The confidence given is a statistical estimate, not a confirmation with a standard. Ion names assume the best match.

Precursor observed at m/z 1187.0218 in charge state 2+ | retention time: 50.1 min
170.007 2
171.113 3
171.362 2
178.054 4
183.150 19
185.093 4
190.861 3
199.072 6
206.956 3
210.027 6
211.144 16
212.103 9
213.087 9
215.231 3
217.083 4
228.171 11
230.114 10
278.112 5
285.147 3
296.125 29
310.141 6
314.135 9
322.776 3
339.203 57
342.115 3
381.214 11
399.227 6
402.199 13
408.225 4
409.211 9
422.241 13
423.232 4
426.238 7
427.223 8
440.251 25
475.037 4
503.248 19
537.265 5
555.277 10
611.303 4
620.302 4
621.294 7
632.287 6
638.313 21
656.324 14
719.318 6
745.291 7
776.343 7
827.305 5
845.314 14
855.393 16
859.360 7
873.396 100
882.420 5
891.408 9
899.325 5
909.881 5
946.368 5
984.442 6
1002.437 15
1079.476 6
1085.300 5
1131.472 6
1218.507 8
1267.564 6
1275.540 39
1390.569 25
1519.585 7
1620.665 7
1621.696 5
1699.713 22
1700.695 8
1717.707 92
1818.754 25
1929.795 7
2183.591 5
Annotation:
mz,ion
183.150,internal PL-CO
185.093,internal SP
199.072,b2-H2O
211.144,internal PL
212.103,internal QT-H2O
217.083,b2
230.114,internal QT
296.125,b3-H2O
314.135,b3
339.203,internal PLQ
399.227,a4
402.199,y4
409.211,b4-H2O
426.238,internal SPLQ
427.223,b4
440.251,internal PLQT
503.248,y5
537.265,b5-H2O
555.277,b5
632.287,y6
638.313,b6-H2O
656.324,b6
719.318,y7
776.343,y8
855.393,y9-H2O
859.360,y17++
873.396,y9
909.881,y18++
984.442,y10-H2O
1002.437,y10
1131.472,y11
1218.507,y12
1275.540,y13
1390.569,y14
1519.585,y15
1620.665,y16
1699.713,y17-H2O
1700.695,y17-NH3
1717.707,y17
1818.754,y18
1929.795,y19-NH3
Plausible peptides:
  ESPLQTPTEDGSEEPGSETSD(-h2o)AK, probability 70%
  ESPLQTPTEDGSEEPGSETS(-h2o)DAK, probability 20%
These differ only in where the modification sits.
Protein match: Microtubule-associated protein tau (MAPT, P10636)
Location: 45-67
Observed mass: 2372.029 Da

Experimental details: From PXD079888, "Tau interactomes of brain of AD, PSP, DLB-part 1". Sampled organism(s): Homo sapiens. Sample details: material: postmortem brain; clinical group: dementia with Lewy bodies; treatment: pull-down with T18 anti-misfolded tau antibody. The protein sample was treated with trypsin for digestion. Fragmentation by HCD; spectra measured on Q Exactive.